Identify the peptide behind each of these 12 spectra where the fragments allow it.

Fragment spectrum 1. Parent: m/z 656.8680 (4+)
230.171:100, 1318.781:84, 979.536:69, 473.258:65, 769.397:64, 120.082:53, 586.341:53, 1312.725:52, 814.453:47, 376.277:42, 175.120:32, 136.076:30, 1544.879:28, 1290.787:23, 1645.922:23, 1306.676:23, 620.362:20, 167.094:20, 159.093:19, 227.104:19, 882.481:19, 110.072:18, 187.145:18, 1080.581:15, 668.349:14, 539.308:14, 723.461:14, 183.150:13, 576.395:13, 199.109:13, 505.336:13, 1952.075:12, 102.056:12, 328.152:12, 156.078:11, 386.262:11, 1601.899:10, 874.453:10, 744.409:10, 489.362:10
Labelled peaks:
175.12	y1
539.31	y4
668.35	y5
769.40	y6
882.48	y7
979.54	y8
1080.58	y9
1306.68	y11
473.26	b3
586.34	b4
814.45	b6
1318.78	b8
1544.88	b10
1645.92	b11
1290.79	a8
1312.73	precursor^2+
199.11	TP internal
227.10	PE internal
328.15	PET internal
505.34	FK[+229.1629] internal
620.36	DFK[+229.1629] internal
102.06	immonium E
110.07	immonium H
120.08	immonium F
230.17	cleaved tag
Suggested sequence: [+229.1629]-GADLLDFK[+229.1629]PETPITEH[+57.0215]GLR (confidence 0.70)
Neutral mass: 2623.443 Da

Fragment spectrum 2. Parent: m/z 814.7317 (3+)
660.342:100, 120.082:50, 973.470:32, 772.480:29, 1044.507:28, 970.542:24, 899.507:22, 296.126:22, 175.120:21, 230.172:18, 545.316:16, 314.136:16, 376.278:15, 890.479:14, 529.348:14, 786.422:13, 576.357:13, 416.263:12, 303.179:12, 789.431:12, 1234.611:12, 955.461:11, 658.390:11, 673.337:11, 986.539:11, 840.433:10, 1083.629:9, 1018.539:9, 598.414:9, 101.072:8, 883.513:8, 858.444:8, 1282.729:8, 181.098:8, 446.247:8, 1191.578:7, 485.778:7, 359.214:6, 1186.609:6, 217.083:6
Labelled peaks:
175.12	y1
303.18	y2
416.26	y3
529.35	y4
658.39	y5
359.21	b1
446.25	b2
545.32	b3
660.34	b4
858.44	b6
973.47	b7
1044.51	b8
1191.58	b9
970.54	y8-CH4SO
1186.61	y10-CH4SO
840.43	b6-H2O
955.46	b7-H2O
217.08	TD internal
296.13	DPT-H2O internal
314.14	DPT internal
101.07	immonium Q
120.08	immonium F
230.17	cleaved tag
Suggested sequence: [+229.1629]-ESVDPTDAFSEQTM[+15.9949]ELLQR as its M+1 isotope (confidence 0.98)
Monoisotopic mass: 2440.1631 Da
Explained intensity: 68%
Backbone bonds with an ion: 13 of 18
Protein's organism: Cupriavidus necator
Neutral mass: 2441.173 Da (M+1 peak)
Order not shown by the fragments: P5-T6, S10-M14

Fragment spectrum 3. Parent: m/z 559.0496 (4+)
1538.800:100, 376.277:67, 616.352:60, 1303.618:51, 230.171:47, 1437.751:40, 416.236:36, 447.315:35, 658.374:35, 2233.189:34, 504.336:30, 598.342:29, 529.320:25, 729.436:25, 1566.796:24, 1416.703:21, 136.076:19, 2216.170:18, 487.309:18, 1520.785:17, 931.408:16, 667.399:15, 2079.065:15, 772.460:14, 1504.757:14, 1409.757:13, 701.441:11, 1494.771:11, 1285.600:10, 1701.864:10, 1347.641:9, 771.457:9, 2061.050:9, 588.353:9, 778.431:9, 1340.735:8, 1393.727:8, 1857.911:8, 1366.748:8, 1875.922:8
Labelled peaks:
376.28	y1
504.34	y2
667.40	y3
1504.76	y11
416.24	b2
529.32	b3
616.35	b4
729.44	b5
1566.80	b13
1857.91	b15
487.31	y2-NH3
931.41	y5-NH3
598.34	b4-H2O
588.35	a4
701.44	a5
1538.80	a13
2233.19	precursor
136.08	immonium Y
230.17	cleaved tag
Suggested sequence: [+229.1629]-GELSLIGATTLNEYQK[+229.1629] + a calcium ion in place of two protons (+37.947 Da) (site open) (confidence 0.40)
Neutral mass: 2232.169 Da

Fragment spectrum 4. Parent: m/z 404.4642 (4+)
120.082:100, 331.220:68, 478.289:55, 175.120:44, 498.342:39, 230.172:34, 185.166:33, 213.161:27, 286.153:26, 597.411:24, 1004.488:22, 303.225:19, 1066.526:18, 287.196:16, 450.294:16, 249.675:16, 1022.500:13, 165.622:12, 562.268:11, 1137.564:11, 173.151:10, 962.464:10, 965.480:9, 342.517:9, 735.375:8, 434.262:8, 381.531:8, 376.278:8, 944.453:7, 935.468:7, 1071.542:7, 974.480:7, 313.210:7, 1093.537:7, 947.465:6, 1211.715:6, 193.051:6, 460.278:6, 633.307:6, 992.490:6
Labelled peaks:
175.12	y1
1066.53	y10
1137.56	y11
331.22	b1
478.29	b2
460.28	b2-H2O
303.23	a1
450.29	a2
185.17	IV-CO internal
213.16	IV internal
120.08	immonium F
230.17	cleaved tag
Suggested sequence: [+229.1629]-TFAGPSTGIIVER with a calcium ion in place of two protons (+37.947 Da); the site is not settled (confidence 0.35)
Neutral mass: 1613.828 Da

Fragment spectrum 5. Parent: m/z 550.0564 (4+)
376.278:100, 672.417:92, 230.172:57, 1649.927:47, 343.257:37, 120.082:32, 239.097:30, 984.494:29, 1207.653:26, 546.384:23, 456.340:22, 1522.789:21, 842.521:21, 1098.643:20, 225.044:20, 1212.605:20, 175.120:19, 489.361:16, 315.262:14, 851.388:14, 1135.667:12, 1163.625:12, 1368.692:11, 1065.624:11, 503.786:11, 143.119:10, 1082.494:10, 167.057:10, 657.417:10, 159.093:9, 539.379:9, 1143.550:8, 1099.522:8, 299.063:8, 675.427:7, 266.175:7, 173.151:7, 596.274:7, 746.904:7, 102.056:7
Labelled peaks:
376.28	y1
489.36	y2
546.38	y3
675.43	y4
1143.55	y8
343.26	b1
456.34	b2
672.42	b4
842.52	b6
1207.65	b9
1522.79	b12
657.42	y4-H2O
539.38	b3-H2O
315.26	a1
102.06	immonium E
230.17	cleaved tag
Suggested sequence: [+229.1629]-IITDLGVIDVTDEGLK[+229.1629], carrying a calcium ion in place of two protons (+37.947 Da) at an undetermined site (confidence 0.90)
Protein's organism: Cupriavidus necator
Neutral mass: 2196.196 Da

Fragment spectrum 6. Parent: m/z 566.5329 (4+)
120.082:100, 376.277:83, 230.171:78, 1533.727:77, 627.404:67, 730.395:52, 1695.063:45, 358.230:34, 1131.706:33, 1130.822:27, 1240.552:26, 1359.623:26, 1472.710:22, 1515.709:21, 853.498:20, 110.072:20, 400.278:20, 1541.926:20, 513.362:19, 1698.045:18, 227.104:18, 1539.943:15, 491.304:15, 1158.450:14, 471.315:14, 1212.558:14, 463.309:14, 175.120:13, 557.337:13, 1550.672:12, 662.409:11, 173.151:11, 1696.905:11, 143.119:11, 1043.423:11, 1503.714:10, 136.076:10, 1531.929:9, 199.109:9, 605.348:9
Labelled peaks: -
Suggested sequence: no confident match
Neutral mass: 2262.102 Da

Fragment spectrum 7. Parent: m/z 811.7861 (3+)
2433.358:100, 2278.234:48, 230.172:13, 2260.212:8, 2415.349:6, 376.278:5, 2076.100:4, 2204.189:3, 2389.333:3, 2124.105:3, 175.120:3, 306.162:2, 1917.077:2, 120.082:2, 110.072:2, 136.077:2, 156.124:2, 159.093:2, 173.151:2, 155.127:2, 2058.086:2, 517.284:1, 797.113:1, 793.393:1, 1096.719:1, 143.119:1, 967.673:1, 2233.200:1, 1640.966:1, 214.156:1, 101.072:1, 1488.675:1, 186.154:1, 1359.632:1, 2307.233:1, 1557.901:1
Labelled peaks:
376.28	y1
1640.97	y10
1917.08	y12
517.28	b3
793.39	b5
1359.63	b10
1488.68	b11
2058.09	b14
2433.36	precursor
120.08	immonium F
230.17	cleaved tag
Suggested sequence: [+229.1629]-GTEFENSTLEEIVK[+229.1629]K[+229.1629] + a sodium ion in place of a proton (+21.982 Da) (site open) (confidence 0.40)
Neutral mass: 2432.336 Da

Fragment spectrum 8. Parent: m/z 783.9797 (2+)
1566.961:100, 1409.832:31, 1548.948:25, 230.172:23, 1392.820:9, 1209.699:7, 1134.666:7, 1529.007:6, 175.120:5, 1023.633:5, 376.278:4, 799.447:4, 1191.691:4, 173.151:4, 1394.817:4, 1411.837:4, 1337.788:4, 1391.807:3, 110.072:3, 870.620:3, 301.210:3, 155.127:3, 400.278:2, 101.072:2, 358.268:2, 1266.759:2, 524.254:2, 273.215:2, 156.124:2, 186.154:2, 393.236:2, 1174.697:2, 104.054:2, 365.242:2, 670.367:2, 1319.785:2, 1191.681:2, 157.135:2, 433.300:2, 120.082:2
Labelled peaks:
376.28	y1
433.30	y2
1266.76	y7
301.21	b1
400.28	b2
870.62	b4
1134.67	b6
1191.68	b7
358.27	y1-H2O
273.22	a1
1566.96	precursor
230.17	cleaved tag
Suggested sequence: [+229.1629]-AVLK[+229.1629]PEGK[+229.1629] + a calcium ion in place of two protons (+37.947 Da) (site open) (confidence 0.40)
Neutral mass: 1565.945 Da

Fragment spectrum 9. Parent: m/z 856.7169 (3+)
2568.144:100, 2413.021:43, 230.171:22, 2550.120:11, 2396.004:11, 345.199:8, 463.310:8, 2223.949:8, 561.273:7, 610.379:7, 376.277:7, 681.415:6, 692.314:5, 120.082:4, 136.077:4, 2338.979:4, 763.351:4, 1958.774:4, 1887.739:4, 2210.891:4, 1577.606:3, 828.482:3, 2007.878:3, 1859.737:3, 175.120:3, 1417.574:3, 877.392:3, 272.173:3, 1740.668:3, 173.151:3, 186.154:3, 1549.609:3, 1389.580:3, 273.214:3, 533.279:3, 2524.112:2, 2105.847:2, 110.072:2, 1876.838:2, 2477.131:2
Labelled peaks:
376.28	y1
463.31	y2
610.38	y3
681.42	y4
828.48	y5
1876.84	y14
2007.88	y15
2223.95	y17
345.20	b1
561.27	b3
692.31	b4
763.35	b5
877.39	b6
1417.57	b11
1577.61	b12
1740.67	b13
1887.74	b14
1958.77	b15
2105.85	b16
533.28	a3
1389.58	a11
1549.61	a12
1859.74	a14
2568.14	precursor
120.08	immonium F
136.08	immonium Y
230.17	cleaved tag
Suggested sequence: [+229.1629]-DSEMANSSNTEC[+57.0215]YFAFSK[+229.1629] with a sodium ion in place of a proton (+21.982 Da); the site is not settled (confidence 0.90)
Protein's organism: Cupriavidus necator
Neutral mass: 2567.129 Da

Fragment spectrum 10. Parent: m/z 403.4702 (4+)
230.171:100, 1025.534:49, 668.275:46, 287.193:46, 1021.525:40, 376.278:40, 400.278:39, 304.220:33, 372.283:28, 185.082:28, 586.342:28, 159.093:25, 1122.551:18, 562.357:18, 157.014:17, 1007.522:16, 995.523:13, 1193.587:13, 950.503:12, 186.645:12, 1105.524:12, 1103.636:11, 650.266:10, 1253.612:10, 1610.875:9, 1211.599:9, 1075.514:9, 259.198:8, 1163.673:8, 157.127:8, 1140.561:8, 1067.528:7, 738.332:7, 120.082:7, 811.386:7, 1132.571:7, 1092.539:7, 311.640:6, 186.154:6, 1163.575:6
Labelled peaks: -
Suggested sequence: none found
Neutral mass: 1609.852 Da

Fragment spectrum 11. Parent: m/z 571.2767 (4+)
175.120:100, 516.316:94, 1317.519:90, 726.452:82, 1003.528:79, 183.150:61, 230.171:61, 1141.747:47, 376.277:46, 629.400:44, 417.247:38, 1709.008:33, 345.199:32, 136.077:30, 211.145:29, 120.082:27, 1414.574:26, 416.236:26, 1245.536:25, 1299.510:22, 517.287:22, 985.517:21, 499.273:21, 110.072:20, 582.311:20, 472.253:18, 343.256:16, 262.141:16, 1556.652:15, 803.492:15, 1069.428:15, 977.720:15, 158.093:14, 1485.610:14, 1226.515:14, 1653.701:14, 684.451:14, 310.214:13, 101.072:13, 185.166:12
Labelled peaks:
175.12	y1
417.25	y3
516.32	y4
629.40	y5
726.45	y6
345.20	b1
416.24	b2
517.29	b3
1317.52	b10
1414.57	b11
1485.61	b12
1556.65	b13
1653.70	b14
158.09	y1-NH3
499.27	b3-H2O
1299.51	b10-H2O
183.15	PI-CO internal
211.15	PI internal
310.21	PIV internal
230.17	cleaved tag
Suggested sequence: [+229.1629]-DATTGDTLC[+57.0215]DPAAPIVLER with a calcium ion in place of two protons (+37.947 Da) (unlocalised) (confidence 0.90)
Protein's organism: Cupriavidus necator
Neutral mass: 2281.078 Da

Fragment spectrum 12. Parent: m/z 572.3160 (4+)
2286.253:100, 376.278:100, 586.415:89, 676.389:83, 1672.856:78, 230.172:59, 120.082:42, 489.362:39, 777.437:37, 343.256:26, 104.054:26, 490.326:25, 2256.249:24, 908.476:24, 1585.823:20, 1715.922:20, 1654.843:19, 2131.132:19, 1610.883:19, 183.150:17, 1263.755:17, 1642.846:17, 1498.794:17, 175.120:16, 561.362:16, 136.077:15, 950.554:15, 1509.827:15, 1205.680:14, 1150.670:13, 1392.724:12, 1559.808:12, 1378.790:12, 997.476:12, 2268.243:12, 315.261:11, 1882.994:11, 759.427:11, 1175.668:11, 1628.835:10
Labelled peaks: -
Suggested sequence: none found
Neutral mass: 2285.235 Da

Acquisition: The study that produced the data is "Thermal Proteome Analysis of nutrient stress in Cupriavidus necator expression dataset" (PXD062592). The specimen is from Cupriavidus necator H16. Protease for the digest: trypsin. Spectra were acquired on Q Exactive. Fragments with a clear isotope pattern were recalculated as singly charged ions.